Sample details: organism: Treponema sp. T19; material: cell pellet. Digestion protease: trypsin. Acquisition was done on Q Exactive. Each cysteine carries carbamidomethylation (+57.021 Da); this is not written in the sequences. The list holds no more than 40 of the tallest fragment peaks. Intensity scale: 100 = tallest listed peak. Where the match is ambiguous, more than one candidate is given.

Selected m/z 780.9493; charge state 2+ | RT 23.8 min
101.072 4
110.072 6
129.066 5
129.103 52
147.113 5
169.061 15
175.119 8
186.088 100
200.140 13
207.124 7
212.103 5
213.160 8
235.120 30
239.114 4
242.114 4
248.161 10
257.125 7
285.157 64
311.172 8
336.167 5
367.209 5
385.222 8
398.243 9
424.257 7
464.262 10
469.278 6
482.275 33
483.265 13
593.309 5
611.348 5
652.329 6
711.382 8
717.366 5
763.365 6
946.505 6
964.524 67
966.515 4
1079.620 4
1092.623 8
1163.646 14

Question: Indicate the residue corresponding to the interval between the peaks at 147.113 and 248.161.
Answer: A residue mass of 101.048, that of threonine (T), matches the observed gap of 101.048.

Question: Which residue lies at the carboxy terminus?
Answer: It is lysine (K).

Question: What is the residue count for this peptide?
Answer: Peptide length = 15 residues.

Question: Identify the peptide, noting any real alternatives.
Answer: GQVLAKPGSIQPHTK
Probability correct: 99%
Alternative assignments: none

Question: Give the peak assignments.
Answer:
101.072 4 Imm-Q
110.072 6 Imm-H
129.066 5 ?
129.103 52 y1-H2O
147.113 5 y1
169.061 15 b2-NH3
175.119 8 ?
186.088 100 b2
200.140 13 internal AK
207.124 7 internal PH-CO
212.103 5 ?
213.160 8 internal VL
235.120 30 internal PH
239.114 4 internal HT
242.114 4 internal PGS
248.161 10 y2
257.125 7 ?
285.157 64 b3
311.172 8 ?
336.167 5 internal PHT
367.209 5 y3-H2O
385.222 8 y3
398.243 9 b4
424.257 7 ?
464.262 10 y4-H2O
469.278 6 b5
482.275 33 y4
483.265 13 ?
593.309 5 y5-NH3
611.348 5 ?
652.329 6 ?
711.382 8 ?
717.366 5 ?
763.365 6 ?
946.505 6 y9-H2O
964.524 67 y9
966.515 4 ?
1079.620 4 b11
1092.623 8 y10
1163.646 14 y11

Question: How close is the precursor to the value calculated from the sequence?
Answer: With a calculated m/z of 780.9465, the error comes to +3.6 ppm.

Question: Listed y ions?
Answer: y1, y2, y3, y4, y9, y10 and y11.

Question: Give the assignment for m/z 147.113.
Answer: The m/z 147.113 peak is y1, meaning the last residue (K), charge 1+.